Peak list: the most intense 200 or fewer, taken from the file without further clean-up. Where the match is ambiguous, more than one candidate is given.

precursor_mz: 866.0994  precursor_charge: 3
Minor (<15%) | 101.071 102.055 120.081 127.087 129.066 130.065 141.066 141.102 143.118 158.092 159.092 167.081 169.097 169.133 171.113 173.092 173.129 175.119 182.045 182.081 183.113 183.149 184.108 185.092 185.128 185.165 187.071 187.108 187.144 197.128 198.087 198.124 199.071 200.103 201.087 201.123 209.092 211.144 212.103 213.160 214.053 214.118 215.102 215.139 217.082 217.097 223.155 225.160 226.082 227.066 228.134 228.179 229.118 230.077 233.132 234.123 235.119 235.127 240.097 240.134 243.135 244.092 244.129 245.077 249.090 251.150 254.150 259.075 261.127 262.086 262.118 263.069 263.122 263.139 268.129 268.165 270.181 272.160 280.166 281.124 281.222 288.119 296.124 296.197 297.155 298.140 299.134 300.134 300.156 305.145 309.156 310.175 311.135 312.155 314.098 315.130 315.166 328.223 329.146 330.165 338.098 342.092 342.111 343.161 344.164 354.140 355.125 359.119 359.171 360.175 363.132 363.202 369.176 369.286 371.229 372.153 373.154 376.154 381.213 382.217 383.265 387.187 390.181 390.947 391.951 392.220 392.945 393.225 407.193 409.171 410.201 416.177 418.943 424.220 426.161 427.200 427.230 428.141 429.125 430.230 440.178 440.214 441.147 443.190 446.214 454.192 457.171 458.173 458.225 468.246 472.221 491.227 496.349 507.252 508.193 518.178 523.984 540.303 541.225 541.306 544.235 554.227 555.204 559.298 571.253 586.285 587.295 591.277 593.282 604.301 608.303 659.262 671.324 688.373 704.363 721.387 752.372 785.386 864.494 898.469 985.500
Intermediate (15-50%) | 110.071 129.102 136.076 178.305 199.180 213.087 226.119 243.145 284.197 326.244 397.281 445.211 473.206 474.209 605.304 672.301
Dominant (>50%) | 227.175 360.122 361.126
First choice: LLVAVTDAQQDVNDESIITM[Oxidation]NKY
Chance of being right: 0.90
Not ruled out: nothing close
Modified residues: oxidation on M20
Formula: C111H182N28O41S
Theoretical neutral mass: 2595.2738 Da
Mass error: +1.0 ppm
Share of listed intensity explained: 27%
Bonds covered: 12 of 22
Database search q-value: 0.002
Measured neutral mass: 2595.276 Da
Cleavage: one end was not made by the enzyme
Identified fragments: 227.175: b2 | 199.180: a2 | 326.244: b3 | 397.281: b4 | 284.197: internal-LVA | 136.076: imm. Y | 672.301: y5 | 785.386: y6 | 608.303: y5-CH4SO | 424.220: y3 | 101.071: imm. Q | 310.175: y2 | 288.119: internal-TDA | 383.265: internal-LVAV | 416.177: internal-TDAQ | 372.153: internal-QQD | 312.155: internal-ESI-H2O | 721.387: y6-CH4SO | 363.132: internal-TM[Oxidation]N | 270.181: internal-VAV | 443.190: internal-DAQQ | 387.187: internal-AVTD | 272.160: internal-AVT | 343.161: internal-QDV | 571.253: y4 | 496.349: b5 | 315.130: internal-DAQ | 390.181: internal-M[Oxidation]NK | 491.227: internal-TM[Oxidation]NK | 507.252: y4-CH4SO | 985.500: y8 | 254.150: internal-AVT-H2O | 898.469: y7 | 329.146: internal-DVN | 228.179: b2 isotope | 328.223: internal-IIT | 369.286: a4 | 359.119: internal-NDE | 554.227: y4-NH3 | 182.081: y1 | 407.193: y3-NH3 | 102.055: imm. E | 371.229: internal-VAVT | 330.165: internal-ESI | 344.164: internal-QDV isotope

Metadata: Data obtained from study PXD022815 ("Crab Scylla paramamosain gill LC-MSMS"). Taxonomy: Scylla paramamosain. Digestion enzyme: trypsin. Acquired on Orbitrap Fusion Lumos with HCD.